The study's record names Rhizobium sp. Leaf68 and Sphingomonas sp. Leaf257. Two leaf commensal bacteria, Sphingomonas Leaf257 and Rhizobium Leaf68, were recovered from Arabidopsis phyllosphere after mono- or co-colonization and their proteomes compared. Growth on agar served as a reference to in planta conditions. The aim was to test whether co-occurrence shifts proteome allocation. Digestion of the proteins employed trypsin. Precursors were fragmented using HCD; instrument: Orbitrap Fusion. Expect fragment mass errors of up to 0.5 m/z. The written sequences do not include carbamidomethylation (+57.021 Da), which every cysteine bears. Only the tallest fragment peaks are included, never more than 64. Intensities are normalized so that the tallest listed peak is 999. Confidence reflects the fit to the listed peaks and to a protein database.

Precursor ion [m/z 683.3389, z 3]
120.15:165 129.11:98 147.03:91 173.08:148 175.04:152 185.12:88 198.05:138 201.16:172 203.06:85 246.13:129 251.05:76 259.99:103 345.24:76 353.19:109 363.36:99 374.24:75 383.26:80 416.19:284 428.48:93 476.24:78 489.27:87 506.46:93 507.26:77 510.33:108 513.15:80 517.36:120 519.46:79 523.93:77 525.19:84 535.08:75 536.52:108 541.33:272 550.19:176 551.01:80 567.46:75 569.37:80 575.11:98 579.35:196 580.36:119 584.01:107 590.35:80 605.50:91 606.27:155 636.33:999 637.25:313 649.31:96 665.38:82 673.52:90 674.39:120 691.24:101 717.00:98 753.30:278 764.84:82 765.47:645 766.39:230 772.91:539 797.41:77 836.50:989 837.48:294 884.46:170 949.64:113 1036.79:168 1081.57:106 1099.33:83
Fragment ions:
175.04 → y1
246.13 → y2
345.24 → y3
173.08 → y3(2+)
416.19 → y4
579.35 → y5
636.33 → y6
765.47 → y7
383.26 → y7(2+)
836.50 → y8
949.64 → y9
353.19 → b3
606.27 → b6
753.30 → b7
884.46 → b8
1099.33 → b10
550.19 → b10(2+)
198.05 → b2-18
489.27 → b5-18
541.33 → b10-18(2+)
120.15 → immonium F
637.25 → y6 iso1
766.39 → y7 iso1
837.48 → y8 iso1
Call: TNHPGVFMQSIAEGYAVAR (confidence 0.99)
Theoretical neutral mass: 2046.9945 Da
Precursor error: +0.2 ppm
Bonds covered: 13 of 18
Precursor neutral mass: 2046.995 Da
Residues the ladder does not order: T1-H3, P4-V6, Q9-S10